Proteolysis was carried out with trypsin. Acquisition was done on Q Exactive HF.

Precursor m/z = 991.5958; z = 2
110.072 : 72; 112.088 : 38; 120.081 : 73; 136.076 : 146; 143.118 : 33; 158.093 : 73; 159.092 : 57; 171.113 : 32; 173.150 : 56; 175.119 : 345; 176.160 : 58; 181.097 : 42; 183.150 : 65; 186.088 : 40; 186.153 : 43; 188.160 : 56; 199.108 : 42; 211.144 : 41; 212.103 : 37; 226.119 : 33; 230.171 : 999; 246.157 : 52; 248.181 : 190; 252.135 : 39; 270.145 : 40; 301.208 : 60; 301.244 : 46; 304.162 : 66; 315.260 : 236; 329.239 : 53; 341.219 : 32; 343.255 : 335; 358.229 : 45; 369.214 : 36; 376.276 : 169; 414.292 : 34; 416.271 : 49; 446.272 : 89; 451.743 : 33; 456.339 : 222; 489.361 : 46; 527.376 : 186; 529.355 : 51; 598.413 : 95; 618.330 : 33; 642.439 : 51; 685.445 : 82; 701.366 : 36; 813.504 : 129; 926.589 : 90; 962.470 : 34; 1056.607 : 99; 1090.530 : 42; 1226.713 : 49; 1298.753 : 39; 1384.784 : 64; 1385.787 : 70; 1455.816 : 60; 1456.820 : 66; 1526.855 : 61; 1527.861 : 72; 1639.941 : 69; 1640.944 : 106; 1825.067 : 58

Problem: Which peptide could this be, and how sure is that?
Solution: [TMT6plex]-ILAASAGLPTAVLESALR - 0.99

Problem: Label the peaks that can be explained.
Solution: 175.119 -> y1, 446.272 -> y4, 1056.607 -> y10, 1226.713 -> y12, 1384.784 -> y14, 1455.816 -> y15, 1526.855 -> y16, 1639.941 -> y17, 343.255 -> b1, 456.339 -> b2, 527.376 -> b3, 598.413 -> b4, 685.445 -> b5, 813.504 -> b7, 926.589 -> b8, 158.093 -> y1-NH3, 315.260 -> a1, 252.135 -> internal PTA-H2O, 270.145 -> internal PTA, 369.214 -> internal GLPT, 112.088 -> imm(R-NH3), 230.171 -> tag ion, 1385.787 -> y14 iso1, 1456.820 -> y15 iso1, 1527.861 -> y16 iso1, 1640.944 -> y17 iso1

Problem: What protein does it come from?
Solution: F420-0:Gamma-glutamyl ligase (Synpcc7942_2400, Q31KI9), residues 349 to 366 (shared; other genes: 1).